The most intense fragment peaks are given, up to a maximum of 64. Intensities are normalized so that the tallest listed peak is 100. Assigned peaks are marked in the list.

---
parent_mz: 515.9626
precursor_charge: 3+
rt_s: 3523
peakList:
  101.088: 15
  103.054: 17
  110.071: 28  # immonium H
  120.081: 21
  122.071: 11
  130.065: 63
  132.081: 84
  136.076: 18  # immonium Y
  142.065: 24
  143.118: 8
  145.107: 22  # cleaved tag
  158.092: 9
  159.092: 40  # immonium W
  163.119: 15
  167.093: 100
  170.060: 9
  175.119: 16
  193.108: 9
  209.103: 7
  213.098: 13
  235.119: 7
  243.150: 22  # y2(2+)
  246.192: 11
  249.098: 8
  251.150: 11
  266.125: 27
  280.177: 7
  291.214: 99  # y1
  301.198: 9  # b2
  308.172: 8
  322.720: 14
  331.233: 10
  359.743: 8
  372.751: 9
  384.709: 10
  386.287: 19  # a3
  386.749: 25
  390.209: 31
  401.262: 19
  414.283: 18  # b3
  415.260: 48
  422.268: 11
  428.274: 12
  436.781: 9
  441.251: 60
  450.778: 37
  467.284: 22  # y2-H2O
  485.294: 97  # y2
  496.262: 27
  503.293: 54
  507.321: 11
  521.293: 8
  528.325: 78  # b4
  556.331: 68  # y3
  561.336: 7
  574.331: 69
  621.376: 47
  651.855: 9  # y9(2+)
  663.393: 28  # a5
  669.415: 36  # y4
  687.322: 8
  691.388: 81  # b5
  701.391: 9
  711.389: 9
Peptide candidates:
1. [+144.1021]-VGINYWLAH[+57.0215]K[+144.1021] (good)
Chemical formula: C68[13C]6H112N18[15N]2O16
Calculated mass: 1544.8707 Da
Precursor error: -3.1 ppm
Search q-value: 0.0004
Organism: Bos taurus
Observed mass: 1544.866 Da
Order not shown by the fragments: none

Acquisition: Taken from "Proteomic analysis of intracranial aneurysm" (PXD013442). Biological source: Homo sapiens. Conditions of this sample: material: brain vessel tissue; groups in itraq mix: control and three intracranial aneurysm subgroups (pooled). The protease here was trypsin. Acquired on LTQ Orbitrap with HCD.